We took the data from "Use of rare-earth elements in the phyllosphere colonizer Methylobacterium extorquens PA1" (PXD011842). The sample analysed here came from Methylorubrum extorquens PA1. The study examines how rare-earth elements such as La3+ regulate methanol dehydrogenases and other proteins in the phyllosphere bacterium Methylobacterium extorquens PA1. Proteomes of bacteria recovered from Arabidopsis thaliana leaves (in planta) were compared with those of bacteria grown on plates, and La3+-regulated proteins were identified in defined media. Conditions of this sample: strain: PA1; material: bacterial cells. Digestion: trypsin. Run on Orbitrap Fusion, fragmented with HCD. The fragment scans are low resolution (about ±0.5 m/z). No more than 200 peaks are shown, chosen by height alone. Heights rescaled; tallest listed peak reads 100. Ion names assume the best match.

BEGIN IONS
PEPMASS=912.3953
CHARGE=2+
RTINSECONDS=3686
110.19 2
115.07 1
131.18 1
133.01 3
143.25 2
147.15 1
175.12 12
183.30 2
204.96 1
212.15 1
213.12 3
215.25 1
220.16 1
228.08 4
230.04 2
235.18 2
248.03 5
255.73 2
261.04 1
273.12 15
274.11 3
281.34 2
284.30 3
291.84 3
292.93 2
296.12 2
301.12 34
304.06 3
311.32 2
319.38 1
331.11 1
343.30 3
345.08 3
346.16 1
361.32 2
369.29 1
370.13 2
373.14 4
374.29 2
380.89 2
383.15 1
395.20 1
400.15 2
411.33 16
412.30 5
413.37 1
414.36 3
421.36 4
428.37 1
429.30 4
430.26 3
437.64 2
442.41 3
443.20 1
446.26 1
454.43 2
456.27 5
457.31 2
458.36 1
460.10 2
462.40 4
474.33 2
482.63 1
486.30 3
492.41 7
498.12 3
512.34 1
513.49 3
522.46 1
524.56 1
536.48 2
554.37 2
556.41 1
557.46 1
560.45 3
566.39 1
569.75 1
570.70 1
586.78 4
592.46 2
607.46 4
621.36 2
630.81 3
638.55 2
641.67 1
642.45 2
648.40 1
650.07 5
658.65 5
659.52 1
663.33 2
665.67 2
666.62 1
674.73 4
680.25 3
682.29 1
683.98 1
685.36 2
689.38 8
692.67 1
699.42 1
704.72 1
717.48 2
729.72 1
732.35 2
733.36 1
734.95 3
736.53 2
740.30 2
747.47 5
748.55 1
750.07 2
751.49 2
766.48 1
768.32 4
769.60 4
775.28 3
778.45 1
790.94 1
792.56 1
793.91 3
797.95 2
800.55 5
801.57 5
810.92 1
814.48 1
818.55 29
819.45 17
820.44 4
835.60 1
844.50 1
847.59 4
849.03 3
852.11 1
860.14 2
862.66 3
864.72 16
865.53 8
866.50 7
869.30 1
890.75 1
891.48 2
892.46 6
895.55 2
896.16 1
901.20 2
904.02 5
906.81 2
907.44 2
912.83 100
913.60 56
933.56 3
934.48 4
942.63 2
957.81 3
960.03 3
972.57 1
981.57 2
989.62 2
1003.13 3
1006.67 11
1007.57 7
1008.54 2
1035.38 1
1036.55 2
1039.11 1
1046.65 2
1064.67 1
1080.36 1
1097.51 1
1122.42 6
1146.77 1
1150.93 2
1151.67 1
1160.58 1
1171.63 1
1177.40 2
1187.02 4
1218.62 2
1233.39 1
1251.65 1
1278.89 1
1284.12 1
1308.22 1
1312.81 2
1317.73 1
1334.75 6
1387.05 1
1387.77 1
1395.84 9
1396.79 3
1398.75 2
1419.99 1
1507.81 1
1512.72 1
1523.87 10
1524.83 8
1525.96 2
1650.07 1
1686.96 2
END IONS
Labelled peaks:
- y1, 175.12
- y3, 421.36
- y4, 607.46
- y6, 818.55
- y7, 933.56
- y8, 1046.65
- y11, 1395.84
- y12, 1523.87
- y13, 1686.96
- b2, 301.12
- b3, 429.30
- b4, 486.30
- b6, 778.45
- b7, 891.48
- b8, 1006.67
- y6-H2O, 800.55
- b3-H2O, 411.33
- b8-NH3, 989.62
- a2, 273.12
- y6 M+1, 819.45
- b8 M+1, 1007.57
- y11 M+1, 1396.79
- y12 M+1, 1524.83
Potential peptides:
  HYQGYELDPNWMDR (very strong)
Modifications: none
Chemical formula: C81H110N22O25S
Monoisotopic mass: 1822.7733 Da
Matched intensity: 27%
Backbone bonds with an ion: 10 of 13